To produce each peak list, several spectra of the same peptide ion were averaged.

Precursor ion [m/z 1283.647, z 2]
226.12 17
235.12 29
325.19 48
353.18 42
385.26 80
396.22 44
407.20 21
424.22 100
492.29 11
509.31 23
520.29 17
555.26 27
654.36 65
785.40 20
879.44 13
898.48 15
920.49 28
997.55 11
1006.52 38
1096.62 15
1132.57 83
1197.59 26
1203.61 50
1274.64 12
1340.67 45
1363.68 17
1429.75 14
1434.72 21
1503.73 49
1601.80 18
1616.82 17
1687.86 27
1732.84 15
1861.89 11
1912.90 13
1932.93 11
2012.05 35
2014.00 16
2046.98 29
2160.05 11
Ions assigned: 920.49 y9 | 1132.57 y11 | 1203.61 y12 | 1340.67 y13 | 1503.73 y14 | 1616.82 y15 | 1687.86 y16 | 2012.05 y19 | 1006.52 y19^2 | 353.18 b4 | 424.22 b5 | 555.26 b6 | 879.44 b9 | 1363.68 b13 | 1434.72 b14 | 325.19 a4 | 396.22 a5 | 1274.64 p-18^2 | 226.12 internal-PQ | 509.31 internal-PQVAI
Best candidate: Q[Gln->pyro-Glu]AGIAMPQVAIYHAPDINAFATGAR
Confidence: 0.90
Formula: C115H176N32O33S; Calculated mass: 2565.2798 Da; Share of listed intensity explained: 62%; From protein: Protease HtpX (htpX, P23894); Location: 88-112; Organism: Escherichia coli; Stretches of unproven order: Q1-I4, P7-V9, P15-D16, I17-R25

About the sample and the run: The sample is from Escherichia coli. Tandem mass spectra were obtained by HCD.